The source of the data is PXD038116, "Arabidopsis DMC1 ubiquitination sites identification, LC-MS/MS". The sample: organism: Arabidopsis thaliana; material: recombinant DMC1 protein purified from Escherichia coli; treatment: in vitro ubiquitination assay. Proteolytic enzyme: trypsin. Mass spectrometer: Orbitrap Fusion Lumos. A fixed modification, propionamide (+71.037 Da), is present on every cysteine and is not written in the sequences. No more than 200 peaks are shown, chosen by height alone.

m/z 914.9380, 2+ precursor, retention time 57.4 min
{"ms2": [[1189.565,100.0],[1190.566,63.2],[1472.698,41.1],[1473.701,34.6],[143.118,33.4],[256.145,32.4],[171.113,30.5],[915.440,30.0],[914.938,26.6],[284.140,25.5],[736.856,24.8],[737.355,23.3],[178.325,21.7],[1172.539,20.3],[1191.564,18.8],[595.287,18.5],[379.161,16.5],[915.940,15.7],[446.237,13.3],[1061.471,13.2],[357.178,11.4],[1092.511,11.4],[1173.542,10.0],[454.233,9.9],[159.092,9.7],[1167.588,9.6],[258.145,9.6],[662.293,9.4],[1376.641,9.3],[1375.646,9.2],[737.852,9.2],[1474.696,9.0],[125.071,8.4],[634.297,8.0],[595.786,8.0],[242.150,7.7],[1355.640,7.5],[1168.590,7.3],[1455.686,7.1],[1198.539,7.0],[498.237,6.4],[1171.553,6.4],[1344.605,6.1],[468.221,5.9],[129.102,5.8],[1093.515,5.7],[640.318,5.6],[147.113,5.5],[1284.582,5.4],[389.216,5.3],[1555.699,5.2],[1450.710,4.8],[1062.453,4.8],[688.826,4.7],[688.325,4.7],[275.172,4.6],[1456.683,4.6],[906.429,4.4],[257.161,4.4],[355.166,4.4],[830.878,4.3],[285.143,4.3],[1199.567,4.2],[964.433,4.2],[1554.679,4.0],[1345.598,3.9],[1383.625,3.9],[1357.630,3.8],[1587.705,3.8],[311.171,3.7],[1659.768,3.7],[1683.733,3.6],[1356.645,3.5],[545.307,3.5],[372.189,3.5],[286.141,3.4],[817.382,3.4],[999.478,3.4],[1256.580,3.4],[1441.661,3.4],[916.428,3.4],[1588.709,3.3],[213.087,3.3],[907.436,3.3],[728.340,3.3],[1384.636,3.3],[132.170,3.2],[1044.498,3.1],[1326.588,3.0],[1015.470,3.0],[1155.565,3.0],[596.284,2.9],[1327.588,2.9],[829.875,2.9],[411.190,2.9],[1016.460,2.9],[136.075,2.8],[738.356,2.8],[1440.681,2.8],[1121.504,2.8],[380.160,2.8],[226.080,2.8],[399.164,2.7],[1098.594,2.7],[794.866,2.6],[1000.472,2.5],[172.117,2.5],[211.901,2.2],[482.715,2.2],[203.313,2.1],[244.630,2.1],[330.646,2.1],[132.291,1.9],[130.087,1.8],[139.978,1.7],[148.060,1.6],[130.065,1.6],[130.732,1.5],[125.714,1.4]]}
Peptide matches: none found
Measured neutral mass: 1827.861 Da